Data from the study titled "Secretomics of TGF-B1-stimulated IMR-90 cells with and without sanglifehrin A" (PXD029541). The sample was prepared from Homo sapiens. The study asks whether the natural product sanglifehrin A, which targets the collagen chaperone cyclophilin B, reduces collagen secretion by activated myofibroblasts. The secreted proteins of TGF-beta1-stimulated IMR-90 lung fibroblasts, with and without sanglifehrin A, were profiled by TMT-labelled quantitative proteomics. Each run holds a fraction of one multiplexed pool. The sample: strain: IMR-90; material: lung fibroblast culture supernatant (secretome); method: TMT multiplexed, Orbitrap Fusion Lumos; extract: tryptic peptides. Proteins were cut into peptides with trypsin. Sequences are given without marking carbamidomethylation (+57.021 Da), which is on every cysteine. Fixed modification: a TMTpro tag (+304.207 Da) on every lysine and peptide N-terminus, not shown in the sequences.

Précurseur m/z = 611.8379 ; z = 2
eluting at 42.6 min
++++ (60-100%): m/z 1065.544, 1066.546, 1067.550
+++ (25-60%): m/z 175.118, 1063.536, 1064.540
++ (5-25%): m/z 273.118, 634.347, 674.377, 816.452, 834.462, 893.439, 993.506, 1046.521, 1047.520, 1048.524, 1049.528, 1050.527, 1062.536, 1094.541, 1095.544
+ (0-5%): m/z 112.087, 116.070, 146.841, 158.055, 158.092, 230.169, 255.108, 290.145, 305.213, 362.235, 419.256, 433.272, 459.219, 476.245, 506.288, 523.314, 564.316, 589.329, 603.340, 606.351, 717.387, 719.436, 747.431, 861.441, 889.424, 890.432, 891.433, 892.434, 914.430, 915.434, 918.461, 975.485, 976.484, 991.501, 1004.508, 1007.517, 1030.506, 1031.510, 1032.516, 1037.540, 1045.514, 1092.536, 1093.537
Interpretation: GGSQLSVDR, probability 99%
Modified residues: only the fixed ones
Precursor mass error: -2.1 ppm
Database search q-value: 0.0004
Protein match: Peroxidasin homolog (PXDN, Q92626)
Residues: 469-477
Measured neutral mass: 1221.661 Da
Order taken from the database: none
Fragment ions: y1 at 175.12; y2 at 290.15; y4 at 476.25; y5 at 589.33; y6 at 717.39; y8 at 861.44; b1 at 362.24; b2 at 419.26; b3 at 506.29; b4 at 634.35; b5 at 747.43; b6 at 834.46; y1-17 at 158.09; y2-17 at 273.12; y4-17 at 459.22; b6-18 at 816.45; a4 at 606.35; a5 at 719.44; immonium R-17 at 112.09; intact tag at 305.21